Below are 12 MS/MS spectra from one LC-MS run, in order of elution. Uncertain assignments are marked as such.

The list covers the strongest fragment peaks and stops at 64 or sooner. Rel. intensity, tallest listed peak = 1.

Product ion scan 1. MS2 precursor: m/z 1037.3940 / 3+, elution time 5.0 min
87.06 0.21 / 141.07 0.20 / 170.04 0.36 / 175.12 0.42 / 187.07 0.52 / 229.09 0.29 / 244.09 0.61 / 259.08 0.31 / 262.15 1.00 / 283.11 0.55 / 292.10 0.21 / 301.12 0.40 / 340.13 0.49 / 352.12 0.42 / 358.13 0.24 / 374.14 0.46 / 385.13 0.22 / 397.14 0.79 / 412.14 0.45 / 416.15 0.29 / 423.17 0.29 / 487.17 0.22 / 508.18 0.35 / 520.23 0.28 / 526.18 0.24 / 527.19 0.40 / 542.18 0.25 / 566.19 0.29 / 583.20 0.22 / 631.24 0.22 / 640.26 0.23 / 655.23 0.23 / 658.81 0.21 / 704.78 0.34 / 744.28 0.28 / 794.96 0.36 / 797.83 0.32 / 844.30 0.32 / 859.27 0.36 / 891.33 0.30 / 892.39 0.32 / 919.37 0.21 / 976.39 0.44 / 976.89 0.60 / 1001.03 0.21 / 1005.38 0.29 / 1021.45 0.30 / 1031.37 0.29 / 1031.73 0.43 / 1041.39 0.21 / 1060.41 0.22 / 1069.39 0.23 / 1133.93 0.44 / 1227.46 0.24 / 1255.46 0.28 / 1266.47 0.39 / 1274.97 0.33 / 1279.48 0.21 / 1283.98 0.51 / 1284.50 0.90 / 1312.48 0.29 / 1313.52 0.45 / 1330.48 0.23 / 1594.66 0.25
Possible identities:
* GGGGGEEGGGEGEEGGGGEGEEEEEKEDEESR [0.90]
Molecular formula: C117H176N36O64 | Precursor error: -0.7 ppm | Source protein: Uncharacterized protein LOC726347 (LOC726347, A0A7M7MY95) | Neutral mass: 3109.160 Da | Order taken from the database: G5-E7, G9-E11, G12-E14, G18-E19, G20-E21, K26-D28
Fragment ions: 87.06 a2, 175.12 y1, 187.07 internal-GE, 229.09 b4, 244.09 internal-GGE, 262.15 y2, 301.12 internal-GGGE, 374.14 y6-NH3++, 397.14 b6-H2O, 520.23 y4, 526.18 b7-H2O, 583.20 b8-H2O, 631.24 y10-H2O++, 640.26 y10++, 704.78 y11++, 797.83 y13++, 844.30 b11, 892.39 y7, 919.37 y16++, 976.39 y18++, 976.89 y18++ M+1, 1021.45 y8, 1031.37 precursor-H2O+++, 1031.73 precursor-NH3+++, 1133.93 y21++, 1255.46 y24++, 1274.97 y25-H2O++, 1279.48 y10, 1283.98 y25++, 1284.50 y25++ M+1, 1312.48 b17-H2O, 1330.48 b17, 1594.66 y13

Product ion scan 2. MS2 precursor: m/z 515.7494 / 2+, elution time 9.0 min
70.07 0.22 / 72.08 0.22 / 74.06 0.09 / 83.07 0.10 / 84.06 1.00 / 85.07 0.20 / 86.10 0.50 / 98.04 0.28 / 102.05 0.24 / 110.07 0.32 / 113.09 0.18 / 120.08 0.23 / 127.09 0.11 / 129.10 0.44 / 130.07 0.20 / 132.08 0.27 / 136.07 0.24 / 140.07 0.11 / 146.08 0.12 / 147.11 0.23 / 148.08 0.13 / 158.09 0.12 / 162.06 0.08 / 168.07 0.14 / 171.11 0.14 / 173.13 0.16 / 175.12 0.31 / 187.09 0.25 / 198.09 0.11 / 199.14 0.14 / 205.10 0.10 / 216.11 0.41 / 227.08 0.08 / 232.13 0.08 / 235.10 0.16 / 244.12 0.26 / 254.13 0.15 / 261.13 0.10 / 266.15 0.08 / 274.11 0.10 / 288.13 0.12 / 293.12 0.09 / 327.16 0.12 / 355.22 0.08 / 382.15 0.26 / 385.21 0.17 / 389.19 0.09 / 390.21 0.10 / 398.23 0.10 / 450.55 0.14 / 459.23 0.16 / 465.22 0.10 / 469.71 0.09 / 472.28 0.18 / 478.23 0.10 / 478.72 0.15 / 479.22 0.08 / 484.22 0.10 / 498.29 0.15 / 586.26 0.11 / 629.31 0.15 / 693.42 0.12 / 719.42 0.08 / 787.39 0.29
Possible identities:
* GWGTMVSHR [0.85]
Molecular formula: C44H67N15O12S | Precursor error: +2.7 ppm | Source protein: Enolase (LOC552678, A0A7M7SRI2) | Neutral mass: 1029.484 Da | Order taken from the database: G1-W2, G3-T4, V6-H8
Fragment ions: 72.08 V immonium, 74.06 T immonium, 110.07 H immonium, 158.09 y1-NH3, 175.12 y1, 216.11 a2, 478.23 y8-H2O++, 478.72 y8-NH3++, 479.22 y8-NH3++ M+1, 498.29 y4, 629.31 y5, 787.39 y7

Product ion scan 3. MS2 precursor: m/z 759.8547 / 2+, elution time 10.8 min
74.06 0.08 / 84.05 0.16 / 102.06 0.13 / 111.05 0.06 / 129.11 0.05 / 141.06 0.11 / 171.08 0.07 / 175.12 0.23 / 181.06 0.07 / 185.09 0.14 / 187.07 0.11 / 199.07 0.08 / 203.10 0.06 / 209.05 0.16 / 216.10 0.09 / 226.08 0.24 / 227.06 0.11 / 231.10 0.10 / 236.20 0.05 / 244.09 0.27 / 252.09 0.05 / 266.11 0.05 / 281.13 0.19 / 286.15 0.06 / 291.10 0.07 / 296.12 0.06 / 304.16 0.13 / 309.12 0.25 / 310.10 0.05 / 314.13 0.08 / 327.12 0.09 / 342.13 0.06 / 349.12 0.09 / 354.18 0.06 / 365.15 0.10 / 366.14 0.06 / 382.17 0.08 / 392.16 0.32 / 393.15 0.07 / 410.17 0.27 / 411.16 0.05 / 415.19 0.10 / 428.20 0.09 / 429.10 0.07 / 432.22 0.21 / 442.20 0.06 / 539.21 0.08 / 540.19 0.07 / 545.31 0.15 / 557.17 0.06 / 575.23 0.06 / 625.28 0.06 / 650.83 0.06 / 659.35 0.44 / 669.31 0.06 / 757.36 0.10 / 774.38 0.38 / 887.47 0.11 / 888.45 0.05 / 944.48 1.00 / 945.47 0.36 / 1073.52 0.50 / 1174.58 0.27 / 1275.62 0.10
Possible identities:
* ENTTEGLDNLQER [0.99]
Molecular formula: C60H99N19O27 | Precursor error: -0.6 ppm | Source protein: Fructose-bisphosphate aldolase (LOC725455, A0A7M7MTN4) | Neutral mass: 1517.695 Da | Order taken from the database: E1-N2
Fragment ions: 74.06 T immonium, 102.06 a1, 129.11 R immonium, 175.12 y1, 185.09 internal-TT-H2O, 187.07 internal-EG, 203.10 internal-TT, 216.10 a2, 226.08 b2-H2O, 227.06 b2-NH3, 231.10 internal-TE, 244.09 b2, 286.15 y2-H2O, 304.16 y2, 327.12 b3-H2O, 415.19 y3-NH3, 432.22 y3, 545.31 y4, 575.23 b5, 659.35 y5, 757.36 y6-NH3, 774.38 y6, 887.47 y7, 944.48 y8, 945.47 y8 M+1, 1073.52 y9, 1174.58 y10, 1275.62 y11

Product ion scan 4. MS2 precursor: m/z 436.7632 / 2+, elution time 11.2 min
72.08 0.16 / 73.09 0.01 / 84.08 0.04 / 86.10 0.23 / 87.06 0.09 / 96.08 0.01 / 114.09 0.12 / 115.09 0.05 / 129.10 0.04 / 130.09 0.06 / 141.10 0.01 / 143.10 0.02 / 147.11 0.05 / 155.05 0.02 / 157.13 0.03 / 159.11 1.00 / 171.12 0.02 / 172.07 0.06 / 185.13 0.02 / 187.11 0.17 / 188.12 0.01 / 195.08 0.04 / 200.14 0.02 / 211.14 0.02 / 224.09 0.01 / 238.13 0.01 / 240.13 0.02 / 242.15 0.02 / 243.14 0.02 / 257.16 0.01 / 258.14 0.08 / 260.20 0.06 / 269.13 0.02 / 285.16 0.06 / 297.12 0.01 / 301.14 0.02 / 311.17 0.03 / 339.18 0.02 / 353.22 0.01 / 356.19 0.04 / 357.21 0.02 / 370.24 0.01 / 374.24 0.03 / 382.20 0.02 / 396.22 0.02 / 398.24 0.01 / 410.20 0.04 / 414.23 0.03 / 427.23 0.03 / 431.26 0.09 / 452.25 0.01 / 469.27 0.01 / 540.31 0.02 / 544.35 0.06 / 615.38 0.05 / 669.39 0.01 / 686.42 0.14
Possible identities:
* SVAAIGNLK [0.99]
Molecular formula: C38H69N11O12 | Precursor error: -1.0 ppm | Source protein: Cytochrome b-c1 complex subunit 2, mitochondrial (552671, A0A7M7R8Q3) | Neutral mass: 871.512 Da | Order taken from the database: S1-V2
Fragment ions: 72.08 V immonium, 73.09 V immonium M+1, 84.08 K-NH3 immonium, 86.10 L/I immonium, 129.10 y1-H2O, 130.09 y1-NH3, 147.11 y1, 157.13 internal-AI-CO, 159.11 a2, 171.12 internal-VA, 172.07 internal-GN, 185.13 internal-AI, 187.11 b2, 240.13 b3-H2O, 242.15 internal-VAA, 258.14 b3, 260.20 y2, 285.16 internal-IGN, 311.17 b4-H2O, 356.19 internal-AIGN, 357.21 y3-NH3, 374.24 y3, 398.24 internal-IGNL, 414.23 y4-NH3, 431.26 y4, 544.35 y5, 615.38 y6, 669.39 y7-NH3, 686.42 y7

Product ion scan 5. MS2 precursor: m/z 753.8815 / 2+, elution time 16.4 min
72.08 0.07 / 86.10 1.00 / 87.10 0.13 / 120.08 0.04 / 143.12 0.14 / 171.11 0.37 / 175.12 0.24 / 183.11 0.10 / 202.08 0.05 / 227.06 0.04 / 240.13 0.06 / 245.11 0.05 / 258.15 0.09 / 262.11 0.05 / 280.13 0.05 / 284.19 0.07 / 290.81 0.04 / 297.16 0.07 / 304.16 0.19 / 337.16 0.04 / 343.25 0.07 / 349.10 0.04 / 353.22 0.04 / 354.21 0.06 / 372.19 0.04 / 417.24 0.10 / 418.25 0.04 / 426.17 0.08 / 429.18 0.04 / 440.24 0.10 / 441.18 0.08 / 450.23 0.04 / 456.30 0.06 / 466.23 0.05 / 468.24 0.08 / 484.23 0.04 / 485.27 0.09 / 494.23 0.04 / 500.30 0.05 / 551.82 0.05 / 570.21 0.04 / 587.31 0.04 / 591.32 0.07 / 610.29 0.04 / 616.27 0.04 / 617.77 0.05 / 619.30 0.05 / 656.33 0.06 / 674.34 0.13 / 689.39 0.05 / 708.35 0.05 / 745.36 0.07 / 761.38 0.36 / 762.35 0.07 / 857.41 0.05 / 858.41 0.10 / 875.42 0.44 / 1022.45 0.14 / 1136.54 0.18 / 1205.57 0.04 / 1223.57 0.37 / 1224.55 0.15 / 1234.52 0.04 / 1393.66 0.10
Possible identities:
* IGISNFNSEQIER [0.99]
Molecular formula: C64H103N19O23 | Precursor error: +0.7 ppm | Source protein: Aldose reductase (551968, A0A7M7RB96) | Neutral mass: 1505.748 Da | Order taken from the database: E9-Q10
Fragment ions: 86.10 L/I immonium, 87.10 L/I immonium M+1, 120.08 F immonium, 143.12 a2, 171.11 b2, 175.12 y1, 202.08 internal-SN, 240.13 internal-GIS-H2O, 258.15 internal-GIS, 262.11 internal-NF, 284.19 b3, 304.16 y2, 353.22 b4-H2O, 372.19 y6-H2O++, 417.24 y3, 418.25 y3 M+1, 468.24 b5-NH3, 485.27 b5, 656.33 y5-H2O, 674.34 y5, 745.36 precursor-NH3++, 761.38 y6, 857.41 y7-H2O, 858.41 y7-NH3, 875.42 y7, 1022.45 y8, 1136.54 y9, 1205.57 y10-H2O, 1223.57 y10, 1224.55 y10 M+1, 1393.66 y12

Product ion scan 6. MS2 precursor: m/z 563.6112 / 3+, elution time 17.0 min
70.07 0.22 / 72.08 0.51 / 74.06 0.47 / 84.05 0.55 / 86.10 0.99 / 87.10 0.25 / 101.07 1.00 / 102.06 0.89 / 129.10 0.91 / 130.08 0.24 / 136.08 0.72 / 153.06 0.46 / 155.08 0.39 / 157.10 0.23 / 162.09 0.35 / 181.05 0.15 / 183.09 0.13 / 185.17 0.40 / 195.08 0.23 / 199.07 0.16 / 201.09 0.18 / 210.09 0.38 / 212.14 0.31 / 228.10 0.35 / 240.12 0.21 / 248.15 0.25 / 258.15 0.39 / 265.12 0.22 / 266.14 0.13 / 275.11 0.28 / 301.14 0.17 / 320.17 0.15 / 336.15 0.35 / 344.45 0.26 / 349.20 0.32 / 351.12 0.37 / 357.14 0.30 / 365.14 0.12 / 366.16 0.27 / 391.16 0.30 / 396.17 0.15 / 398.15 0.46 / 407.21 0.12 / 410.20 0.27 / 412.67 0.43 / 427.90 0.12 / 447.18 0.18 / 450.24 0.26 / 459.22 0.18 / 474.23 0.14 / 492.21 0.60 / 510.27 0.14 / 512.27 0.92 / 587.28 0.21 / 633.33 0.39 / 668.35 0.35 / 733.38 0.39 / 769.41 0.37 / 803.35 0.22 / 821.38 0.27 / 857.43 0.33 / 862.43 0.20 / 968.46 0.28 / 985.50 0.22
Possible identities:
* AGAEYIVESTGVYTTK [0.90]
Molecular formula: C75H117N17O27 | Precursor error: -11.1 ppm | Source protein: Glyceraldehyde-3-phosphate dehydrogenase (410122, A0A088AHC8) | Neutral mass: 1687.812 Da | Order taken from the database: A1-Y5, I6-V7, E8-S9, G11-V12
Fragment ions: 72.08 V immonium, 74.06 y1++, 101.07 a2, 102.06 E immonium, 136.08 Y immonium, 248.15 y2, 258.15 internal-TGV, 349.20 y3, 366.16 internal-YTT, 492.21 b5, 512.27 y4, 587.28 b6-H2O, 668.35 y6, 769.41 y7, 968.46 y9-NH3, 985.50 y9

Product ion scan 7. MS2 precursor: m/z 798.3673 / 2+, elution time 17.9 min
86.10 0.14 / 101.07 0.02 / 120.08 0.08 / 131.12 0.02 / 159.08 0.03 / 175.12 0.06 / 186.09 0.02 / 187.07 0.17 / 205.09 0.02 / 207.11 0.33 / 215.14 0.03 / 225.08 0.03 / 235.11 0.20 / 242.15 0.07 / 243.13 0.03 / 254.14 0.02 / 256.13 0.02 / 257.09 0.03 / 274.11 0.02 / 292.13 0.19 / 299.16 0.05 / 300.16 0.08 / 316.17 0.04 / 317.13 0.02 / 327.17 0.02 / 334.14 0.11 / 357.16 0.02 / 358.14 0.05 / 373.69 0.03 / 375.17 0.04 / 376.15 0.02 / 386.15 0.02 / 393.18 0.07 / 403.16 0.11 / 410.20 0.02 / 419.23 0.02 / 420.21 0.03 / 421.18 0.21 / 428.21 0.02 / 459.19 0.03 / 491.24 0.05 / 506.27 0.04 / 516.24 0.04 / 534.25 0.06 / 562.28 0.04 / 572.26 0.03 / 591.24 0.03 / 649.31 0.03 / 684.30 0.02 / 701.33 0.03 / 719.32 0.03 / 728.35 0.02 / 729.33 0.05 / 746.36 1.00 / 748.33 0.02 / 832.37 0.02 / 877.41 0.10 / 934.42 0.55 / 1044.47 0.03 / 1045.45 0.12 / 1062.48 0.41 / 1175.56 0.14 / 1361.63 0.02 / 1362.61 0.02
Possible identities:
* SFGEIQGMPSAANMR [0.99]
Molecular formula: C66H106N20O22S2 | Precursor error: -2.0 ppm | Neutral mass: 1594.720 Da | Order taken from the database: S1-F2, N13-M14
Fragment ions: 86.10 L/I immonium, 101.07 Q immonium, 120.08 F immonium, 159.08 internal-SA, 175.12 y1, 186.09 internal-QG, 187.07 internal-GE, 207.11 a2, 215.14 internal-EI-CO, 235.11 b2, 242.15 internal-IQ, 243.13 internal-EI, 256.13 internal-PSA, 274.11 b3-H2O, 292.13 b3, 300.16 internal-GEI, 317.13 internal-QGM, 327.17 internal-PSAA, 334.14 internal-FGE, 373.69 y7++, 393.18 a4, 403.16 b4-H2O, 420.21 y3, 421.18 b4, 428.21 internal-GEIQ, 459.19 y9-NH3++, 491.24 y4, 516.24 b5-H2O, 534.25 b5, 562.28 y5, 649.31 y6, 701.33 b7-H2O, 719.32 b7, 728.35 y7-H2O, 729.33 y7-NH3, 746.36 y7, 832.37 b8-H2O, 877.41 y8, 934.42 y9, 1044.47 y10-H2O, 1045.45 y10-NH3, 1062.48 y10, 1175.56 y11, 1361.63 y13

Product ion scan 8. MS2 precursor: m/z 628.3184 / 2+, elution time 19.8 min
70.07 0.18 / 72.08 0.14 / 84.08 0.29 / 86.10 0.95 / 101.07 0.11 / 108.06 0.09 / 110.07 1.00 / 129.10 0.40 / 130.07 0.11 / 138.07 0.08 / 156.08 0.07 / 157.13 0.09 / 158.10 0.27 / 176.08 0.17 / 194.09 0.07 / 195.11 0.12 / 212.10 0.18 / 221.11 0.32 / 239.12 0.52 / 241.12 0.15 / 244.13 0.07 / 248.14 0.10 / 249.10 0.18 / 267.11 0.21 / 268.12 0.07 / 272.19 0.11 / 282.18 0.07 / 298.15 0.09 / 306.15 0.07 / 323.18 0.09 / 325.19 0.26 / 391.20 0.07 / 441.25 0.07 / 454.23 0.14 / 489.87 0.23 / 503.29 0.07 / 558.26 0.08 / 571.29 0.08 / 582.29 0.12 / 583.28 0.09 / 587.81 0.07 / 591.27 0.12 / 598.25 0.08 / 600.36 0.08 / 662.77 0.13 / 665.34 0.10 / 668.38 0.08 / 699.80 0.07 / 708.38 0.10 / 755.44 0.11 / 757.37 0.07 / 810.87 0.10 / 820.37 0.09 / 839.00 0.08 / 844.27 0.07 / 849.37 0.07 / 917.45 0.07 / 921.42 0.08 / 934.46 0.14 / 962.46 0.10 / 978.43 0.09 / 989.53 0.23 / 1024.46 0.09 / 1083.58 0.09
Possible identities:
* HEPNLEELFK [0.85]
Molecular formula: C57H86N14O18 | Precursor error: -1.8 ppm | Source protein: Uncharacterized protein LOC551661 (LOC551661, A0A7M7R7T4) | Neutral mass: 1254.622 Da | Order taken from the database: H1-E2, P3-L5, F9-K10
Fragment ions: 84.08 K-NH3 immonium, 86.10 L/I immonium, 110.07 H immonium, 129.10 y1-H2O, 239.12 a2, 249.10 b2-H2O, 267.11 b2, 325.19 internal-PNL, 454.23 internal-EPNL, 583.28 internal-PNLEE, 665.34 y5, 849.37 b7, 934.46 a8, 962.46 b8, 989.53 y8

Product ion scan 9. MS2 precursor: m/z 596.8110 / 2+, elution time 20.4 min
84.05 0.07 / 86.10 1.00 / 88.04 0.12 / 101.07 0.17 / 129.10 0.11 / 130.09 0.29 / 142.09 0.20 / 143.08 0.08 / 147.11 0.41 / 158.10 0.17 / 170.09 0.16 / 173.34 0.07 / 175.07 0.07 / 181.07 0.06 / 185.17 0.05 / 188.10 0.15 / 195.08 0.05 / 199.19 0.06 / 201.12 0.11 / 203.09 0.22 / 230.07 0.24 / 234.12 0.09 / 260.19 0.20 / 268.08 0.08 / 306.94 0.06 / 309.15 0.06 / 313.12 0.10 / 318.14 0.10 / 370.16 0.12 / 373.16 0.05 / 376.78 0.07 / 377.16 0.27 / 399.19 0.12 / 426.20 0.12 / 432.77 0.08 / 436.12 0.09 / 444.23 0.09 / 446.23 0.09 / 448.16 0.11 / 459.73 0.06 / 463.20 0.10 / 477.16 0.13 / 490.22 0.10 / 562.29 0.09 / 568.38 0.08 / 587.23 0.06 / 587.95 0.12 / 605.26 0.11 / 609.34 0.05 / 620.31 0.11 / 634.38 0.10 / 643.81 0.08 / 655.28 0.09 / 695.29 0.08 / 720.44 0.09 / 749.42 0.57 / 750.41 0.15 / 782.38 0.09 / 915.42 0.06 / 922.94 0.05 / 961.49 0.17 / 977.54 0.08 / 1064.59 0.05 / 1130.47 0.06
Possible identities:
* QSDIDNFLLK [0.99]
Molecular formula: C53H85N13O18 | Precursor error: -5.1 ppm | Source protein: Enolase (LOC552678, A0A7M7SRI2) | Neutral mass: 1191.607 Da | Order taken from the database: D3-I4, N6-L8
Fragment ions: 86.10 L/I immonium, 88.04 D immonium, 101.07 a1, 129.10 y1-H2O, 130.09 y1-NH3, 147.11 y1, 188.10 a2, 260.19 y2, 313.12 b3-H2O, 426.20 b4-H2O, 490.22 internal-IDNF, 634.38 y5, 655.28 b6-H2O, 749.42 y6, 915.42 b8-H2O, 977.54 y8, 1064.59 y9

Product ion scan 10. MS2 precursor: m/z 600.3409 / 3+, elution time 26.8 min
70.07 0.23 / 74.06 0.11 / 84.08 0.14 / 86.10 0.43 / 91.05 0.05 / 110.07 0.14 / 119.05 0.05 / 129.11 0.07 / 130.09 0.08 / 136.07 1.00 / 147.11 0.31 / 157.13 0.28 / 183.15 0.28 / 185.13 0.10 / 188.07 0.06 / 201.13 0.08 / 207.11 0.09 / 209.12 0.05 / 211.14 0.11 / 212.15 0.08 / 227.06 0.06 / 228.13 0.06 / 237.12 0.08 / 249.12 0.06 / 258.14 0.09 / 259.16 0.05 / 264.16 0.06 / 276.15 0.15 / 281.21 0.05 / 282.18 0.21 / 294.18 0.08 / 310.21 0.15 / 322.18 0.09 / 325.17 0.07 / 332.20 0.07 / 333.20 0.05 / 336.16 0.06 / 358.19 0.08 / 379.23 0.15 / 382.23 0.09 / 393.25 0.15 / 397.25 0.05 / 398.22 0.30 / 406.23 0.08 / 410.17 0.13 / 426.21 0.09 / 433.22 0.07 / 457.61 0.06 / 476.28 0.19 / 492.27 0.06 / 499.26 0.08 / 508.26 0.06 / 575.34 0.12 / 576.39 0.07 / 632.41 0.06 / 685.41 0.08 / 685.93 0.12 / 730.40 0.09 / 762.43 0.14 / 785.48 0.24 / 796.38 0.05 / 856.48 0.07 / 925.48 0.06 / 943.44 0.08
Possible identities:
* IHFPLATYAPIVSIEK [0.85]
Molecular formula: C87H135N19O22 | Precursor error: -1.1 ppm | Source protein: Tubulin alpha chain (LOC724291, A0A7M7MT55) | Neutral mass: 1798.001 Da | Order taken from the database: I1-F3, P4-Y8, P10-I11, S13-I14
Fragment ions: 70.07 P immonium, 84.08 K-NH3 immonium, 86.10 L/I immonium, 110.07 H immonium, 129.11 y1-H2O, 130.09 y1-NH3, 136.07 Y immonium, 147.11 y1, 157.13 internal-LA-CO, 183.15 internal-PL-CO, 185.13 internal-LA, 211.14 internal-PL, 258.14 y2-H2O, 276.15 y2, 310.21 internal-PIV, 336.16 internal-ATY, 393.25 y7++, 398.22 b3, 476.28 y4, 575.34 y5, 762.43 b14++, 785.48 y7, 856.48 y8, 925.48 b8-H2O

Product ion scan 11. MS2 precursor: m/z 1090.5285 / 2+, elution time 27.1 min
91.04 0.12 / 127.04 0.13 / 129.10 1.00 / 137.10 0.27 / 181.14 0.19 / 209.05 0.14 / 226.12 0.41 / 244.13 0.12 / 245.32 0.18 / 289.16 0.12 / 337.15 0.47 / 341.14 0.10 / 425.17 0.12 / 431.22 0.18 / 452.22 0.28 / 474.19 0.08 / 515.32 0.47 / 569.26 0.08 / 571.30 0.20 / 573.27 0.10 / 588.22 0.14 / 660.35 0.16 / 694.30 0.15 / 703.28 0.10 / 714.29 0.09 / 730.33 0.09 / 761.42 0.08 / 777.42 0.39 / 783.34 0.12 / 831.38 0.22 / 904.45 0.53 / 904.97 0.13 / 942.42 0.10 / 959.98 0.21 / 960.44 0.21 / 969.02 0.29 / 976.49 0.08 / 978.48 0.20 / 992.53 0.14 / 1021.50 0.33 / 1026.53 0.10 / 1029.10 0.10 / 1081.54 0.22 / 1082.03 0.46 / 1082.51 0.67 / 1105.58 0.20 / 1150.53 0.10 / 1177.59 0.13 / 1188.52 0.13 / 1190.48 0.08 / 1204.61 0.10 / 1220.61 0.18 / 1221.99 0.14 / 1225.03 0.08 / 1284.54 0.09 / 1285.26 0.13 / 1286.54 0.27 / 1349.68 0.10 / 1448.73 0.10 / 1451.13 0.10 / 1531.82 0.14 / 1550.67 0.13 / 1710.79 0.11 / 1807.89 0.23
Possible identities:
* EDKPFDVEDLNTFDILNR [0.99]
Molecular formula: C96H146N24O34 | Precursor error: -0.4 ppm | Source protein: MICOS complex subunit MIC60 (408548, A0A7M7LQI1) | Neutral mass: 2179.042 Da | Order taken from the database: E1-K3, F5-D6, N11-T12, N17-R18
Fragment ions: 289.16 y2, 452.22 b4-H2O, 515.32 y4, 714.29 b6-H2O, 777.42 y6, 831.38 b7, 904.45 y15++, 904.97 y15++ M+1, 942.42 b8-H2O, 959.98 y16-NH3++, 960.44 b8, 992.53 y8, 1081.54 precursor-H2O++, 1082.03 precursor-NH3++, 1105.58 y9, 1188.52 b10, 1220.61 y10, 1284.54 b11-H2O, 1349.68 y11, 1448.73 y12, 1550.67 b13, 1710.79 y14, 1807.89 y15

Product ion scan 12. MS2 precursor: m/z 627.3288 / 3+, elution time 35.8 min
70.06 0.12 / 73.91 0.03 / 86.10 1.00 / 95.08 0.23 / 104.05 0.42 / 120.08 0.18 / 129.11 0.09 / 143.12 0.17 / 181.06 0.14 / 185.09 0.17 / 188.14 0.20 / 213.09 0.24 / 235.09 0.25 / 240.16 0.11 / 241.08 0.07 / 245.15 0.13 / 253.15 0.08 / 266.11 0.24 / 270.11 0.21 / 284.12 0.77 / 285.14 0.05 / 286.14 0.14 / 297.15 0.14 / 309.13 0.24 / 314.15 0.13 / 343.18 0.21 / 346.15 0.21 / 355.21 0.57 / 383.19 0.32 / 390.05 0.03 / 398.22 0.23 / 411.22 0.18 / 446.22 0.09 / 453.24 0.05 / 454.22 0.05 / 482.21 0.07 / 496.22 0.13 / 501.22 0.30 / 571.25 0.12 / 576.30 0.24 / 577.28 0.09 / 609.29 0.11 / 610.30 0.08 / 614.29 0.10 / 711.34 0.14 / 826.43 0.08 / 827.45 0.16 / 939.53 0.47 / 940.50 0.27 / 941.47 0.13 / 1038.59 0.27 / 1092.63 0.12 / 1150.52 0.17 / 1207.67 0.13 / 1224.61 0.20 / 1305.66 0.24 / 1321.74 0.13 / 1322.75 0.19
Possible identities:
* MGIGSIPDAVLSLLDNHK [0.80]
Neutral mass: 1878.965 Da
Fragment ions: 70.06 P immonium, 129.11 y1-H2O, 398.22 y3, 446.22 b5, 496.22 y4-NH3, 609.29 y5-NH3, 826.43 y7, 939.53 y8, 940.50 precursor++, 941.47 b10, 1038.59 y9, 1092.63 y10-NH3, 1207.67 y11-NH3, 1224.61 y11, 1321.74 y12, 1322.75 y12 M+1

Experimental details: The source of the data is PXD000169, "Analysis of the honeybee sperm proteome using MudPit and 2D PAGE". The biological material was derived from Apis mellifera. Recorded for this sample: material: sperm; time: adult male, 2-3 weeks after emergence; method: MudPIT, strong cation exchange then C18, Agilent QTOF. The protein sample was treated with trypsin for digestion.